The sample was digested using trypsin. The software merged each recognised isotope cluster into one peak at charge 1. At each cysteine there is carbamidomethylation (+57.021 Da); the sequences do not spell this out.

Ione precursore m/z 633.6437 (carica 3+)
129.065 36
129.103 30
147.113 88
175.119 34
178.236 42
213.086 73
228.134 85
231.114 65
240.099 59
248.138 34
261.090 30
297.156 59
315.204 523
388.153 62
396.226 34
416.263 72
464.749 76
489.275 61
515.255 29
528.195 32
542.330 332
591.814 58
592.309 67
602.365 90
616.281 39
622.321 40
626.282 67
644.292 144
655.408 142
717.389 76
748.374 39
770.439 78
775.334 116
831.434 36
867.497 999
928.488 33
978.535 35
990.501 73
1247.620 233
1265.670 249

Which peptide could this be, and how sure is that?
VQATDEMEQPDLPQAVK
Estimated probability: 99%

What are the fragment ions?
129.103 [y1-H2O] | 147.113 [y1] | 213.086 [int. PD] | 228.134 [b2] | 261.090 [int. EM] | 297.156 [int. PQA] | 396.226 [int. PQAV] | 489.275 [y9-H2O^2+] | 515.255 [b5] | 542.330 [y5] | 622.321 [int. PDLPQA] | 626.282 [b6-H2O] | 644.292 [b6] | 655.408 [y6] | 770.439 [y7] | 775.334 [b7] | 867.497 [y8] | 978.535 [y9-NH3]

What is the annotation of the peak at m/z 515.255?
Ion: b5. m/z: 515.255. Corresponds to the first 5 residues (VQATD), charge 1+.

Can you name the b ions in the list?
b2, b5, b6 and b7.